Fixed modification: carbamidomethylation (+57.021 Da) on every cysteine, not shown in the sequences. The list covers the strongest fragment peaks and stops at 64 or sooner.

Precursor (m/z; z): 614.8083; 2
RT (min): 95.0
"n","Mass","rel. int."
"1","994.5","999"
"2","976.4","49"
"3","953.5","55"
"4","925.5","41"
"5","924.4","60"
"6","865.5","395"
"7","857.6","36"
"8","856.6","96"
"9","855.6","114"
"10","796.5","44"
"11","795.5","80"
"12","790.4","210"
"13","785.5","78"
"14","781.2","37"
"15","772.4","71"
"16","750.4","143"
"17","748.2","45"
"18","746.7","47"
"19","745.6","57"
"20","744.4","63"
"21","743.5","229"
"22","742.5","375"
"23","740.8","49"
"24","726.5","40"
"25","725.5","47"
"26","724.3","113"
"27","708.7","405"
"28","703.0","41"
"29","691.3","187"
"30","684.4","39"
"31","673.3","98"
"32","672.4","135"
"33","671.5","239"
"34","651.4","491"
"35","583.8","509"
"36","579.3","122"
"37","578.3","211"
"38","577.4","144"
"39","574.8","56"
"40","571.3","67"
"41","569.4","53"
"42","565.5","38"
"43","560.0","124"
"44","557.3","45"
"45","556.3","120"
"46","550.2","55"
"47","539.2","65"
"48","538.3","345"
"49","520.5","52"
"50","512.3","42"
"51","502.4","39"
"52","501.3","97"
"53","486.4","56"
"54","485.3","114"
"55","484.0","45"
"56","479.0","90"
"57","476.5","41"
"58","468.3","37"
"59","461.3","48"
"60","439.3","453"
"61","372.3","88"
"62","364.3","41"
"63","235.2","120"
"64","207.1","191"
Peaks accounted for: 439.3 is y3, 538.3 is y4, 651.4 is y5, 750.4 is y6, 865.5 is y7, 994.5 is y8, 571.3 is y9(2+), 235.2 is b2, 479.0 is b4, 578.3 is b5, 691.3 is b6, 790.4 is b7, 953.5 is b8, 976.4 is y8-H2O, 461.3 is b4-H2O, 772.4 is b7-H2O, 207.1 is a2, 550.2 is a5, 539.2 is y4 13C
Top candidate: SFEDVLVYEK [confident, 99%]
Calculated monoisotopic mass: 1227.6023 Da
Mass error: -0.2 ppm
Bond coverage: 8 of 9
Source protein: [Pyruvate dehydrogenase (acetyl-transferring)] kinase, mitochondrial (Pdk, P91622)
Measured neutral mass: 1227.602 Da

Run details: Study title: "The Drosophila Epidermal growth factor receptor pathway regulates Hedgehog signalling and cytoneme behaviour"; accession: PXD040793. The sample originates from Drosophila melanogaster. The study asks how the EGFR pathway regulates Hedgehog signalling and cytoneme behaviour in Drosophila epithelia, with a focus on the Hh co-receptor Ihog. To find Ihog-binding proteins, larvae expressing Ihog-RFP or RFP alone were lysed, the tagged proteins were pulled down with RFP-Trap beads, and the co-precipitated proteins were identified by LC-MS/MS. Experimental condition: material: whole larvae; genotype: act-Gal4, Gal80ts > UAS-Ihog-RFP; treatment: RFP-Trap pull-down of Ihog-RFP; time: 18 h transgene expression; extract: RFP-Trap immunoprecipitate. Proteins were proteolysed with trypsin. Run on LTQ Orbitrap Velos, fragmented with CID. MS2 resolution: low (0.5 m/z tolerance).